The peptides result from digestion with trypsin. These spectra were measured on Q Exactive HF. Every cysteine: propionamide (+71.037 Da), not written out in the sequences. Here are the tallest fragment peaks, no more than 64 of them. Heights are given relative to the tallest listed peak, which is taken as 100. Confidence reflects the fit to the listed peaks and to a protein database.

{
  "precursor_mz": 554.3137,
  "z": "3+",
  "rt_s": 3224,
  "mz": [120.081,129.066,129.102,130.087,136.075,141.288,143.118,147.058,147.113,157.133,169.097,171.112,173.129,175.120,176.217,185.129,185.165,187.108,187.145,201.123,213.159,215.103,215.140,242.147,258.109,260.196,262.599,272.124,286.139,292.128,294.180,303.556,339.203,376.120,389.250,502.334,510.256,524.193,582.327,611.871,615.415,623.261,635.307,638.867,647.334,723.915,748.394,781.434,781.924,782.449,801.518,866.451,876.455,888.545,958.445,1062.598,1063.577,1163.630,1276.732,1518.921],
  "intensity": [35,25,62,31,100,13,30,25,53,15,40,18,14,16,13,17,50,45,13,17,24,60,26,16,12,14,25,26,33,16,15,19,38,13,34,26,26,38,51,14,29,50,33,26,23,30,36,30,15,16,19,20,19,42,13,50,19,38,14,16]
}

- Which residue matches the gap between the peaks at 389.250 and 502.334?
  The match is leucine or isoleucine (L/I): gap 113.084, residue mass 113.084.

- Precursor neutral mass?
  1659.919 Da, found by subtracting 1.00728 from the m/z and multiplying the difference by 3.

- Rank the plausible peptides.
  VDGLLTCSSVLINKK (very strong)

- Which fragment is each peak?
  129.10 -> y1-H2O, 130.09 -> y1-NH3, 147.11 -> y1, 187.11 -> a2, 215.10 -> b2, 272.12 -> b3, 286.14 -> int(DGL), 389.25 -> y3, 502.33 -> y4, 582.33 -> y10++, 615.42 -> y5, 638.87 -> y11++, 723.92 -> y13++, 781.43 -> y14++, 801.52 -> y7, 888.55 -> y8, 1062.60 -> y9, 1163.63 -> y10, 1276.73 -> y11

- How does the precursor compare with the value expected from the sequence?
  The mass error is -2.2 ppm, as the calculated m/z is 554.3149.